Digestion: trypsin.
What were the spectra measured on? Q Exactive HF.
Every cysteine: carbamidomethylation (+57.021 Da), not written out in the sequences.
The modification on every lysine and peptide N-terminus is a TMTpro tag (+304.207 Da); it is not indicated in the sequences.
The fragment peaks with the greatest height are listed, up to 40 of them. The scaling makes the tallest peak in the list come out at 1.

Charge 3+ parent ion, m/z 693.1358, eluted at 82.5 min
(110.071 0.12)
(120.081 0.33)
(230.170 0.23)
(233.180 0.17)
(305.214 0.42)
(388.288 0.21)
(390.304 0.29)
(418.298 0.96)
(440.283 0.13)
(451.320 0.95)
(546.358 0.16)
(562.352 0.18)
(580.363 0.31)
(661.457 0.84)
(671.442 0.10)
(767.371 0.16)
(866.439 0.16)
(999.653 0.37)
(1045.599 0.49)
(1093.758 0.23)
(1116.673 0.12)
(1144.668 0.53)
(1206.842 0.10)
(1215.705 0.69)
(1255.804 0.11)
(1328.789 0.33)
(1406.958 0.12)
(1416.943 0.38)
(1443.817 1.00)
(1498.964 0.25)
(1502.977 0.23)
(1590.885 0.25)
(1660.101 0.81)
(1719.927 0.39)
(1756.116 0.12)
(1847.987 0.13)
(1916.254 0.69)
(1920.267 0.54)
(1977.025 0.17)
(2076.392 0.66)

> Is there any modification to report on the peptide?
The answer is no.

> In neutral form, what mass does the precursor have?
2076.386 Da = 3 × (m/z − 1.00728).

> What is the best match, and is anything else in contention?
LPGVSLLKPLK
Probability correct: 99%

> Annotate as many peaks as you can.
418.30 (b1), 451.32 (y1), 661.46 (y3), 1660.10 (y10), 305.21 (cleaved tag), 1416.94 (b8), 390.30 (a1), 1093.76 (y4), 1406.96 (y7), 1206.84 (y5), 671.44 (b4)

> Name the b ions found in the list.
b1, b4 and b8.